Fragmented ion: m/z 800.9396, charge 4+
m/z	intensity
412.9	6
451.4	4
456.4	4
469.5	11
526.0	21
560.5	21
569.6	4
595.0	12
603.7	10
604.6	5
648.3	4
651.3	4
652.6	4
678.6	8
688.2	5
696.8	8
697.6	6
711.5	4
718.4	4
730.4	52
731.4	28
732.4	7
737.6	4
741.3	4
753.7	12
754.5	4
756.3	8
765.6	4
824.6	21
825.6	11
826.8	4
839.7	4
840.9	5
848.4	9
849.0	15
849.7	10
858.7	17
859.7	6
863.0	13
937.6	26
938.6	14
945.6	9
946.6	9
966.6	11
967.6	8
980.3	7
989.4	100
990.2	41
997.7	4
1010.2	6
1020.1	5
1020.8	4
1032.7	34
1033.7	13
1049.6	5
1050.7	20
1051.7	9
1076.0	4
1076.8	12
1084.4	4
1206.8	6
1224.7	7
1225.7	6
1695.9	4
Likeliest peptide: (itraq8)-YQDLLISSPALPLPVGSLSSQPESLER (prob. 0.90)
Elemental formula: C136[13C]7H234N35[15N]O46
Theoretical neutral mass: 3199.7283 Da
Bonds covered: 8 of 26
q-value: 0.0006
Measured neutral mass: 3199.729 Da
Residues whose order the peaks leave open: Y1-D3, P9-L11, P12-S19, S20-Q21, P22-R27
Fragment matches:
730.4 y6+
945.6 y8+
1695.9 y16+
848.4 y16++
989.4 y19++
711.5 b3+
824.6 b4+
937.6 b5+
469.5 b5++
1050.7 b6+
526.0 b6++
1224.7 b8+
753.7 b11++
839.7 y16-H2O++
980.3 y19-H2O++
1206.8 b8-H2O+
849.7 b13-H2O++
858.7 y7+ or b13++
1032.7 y9+ or y20++
731.4 y6+ isotope
825.6 b4+ isotope
938.6 b5+ isotope
1051.7 b6+ isotope
1225.7 b8+ isotope

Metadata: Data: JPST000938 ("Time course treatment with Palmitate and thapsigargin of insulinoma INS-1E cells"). organism=Rattus rattus. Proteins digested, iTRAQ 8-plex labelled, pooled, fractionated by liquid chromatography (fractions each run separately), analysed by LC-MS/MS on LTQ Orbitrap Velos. The peptides come from proteins digested with trypsin. Peptides were fragmented with CID and the spectra were recorded on LTQ Orbitrap Velos. Fragment m/z values are accurate only to about 0.5.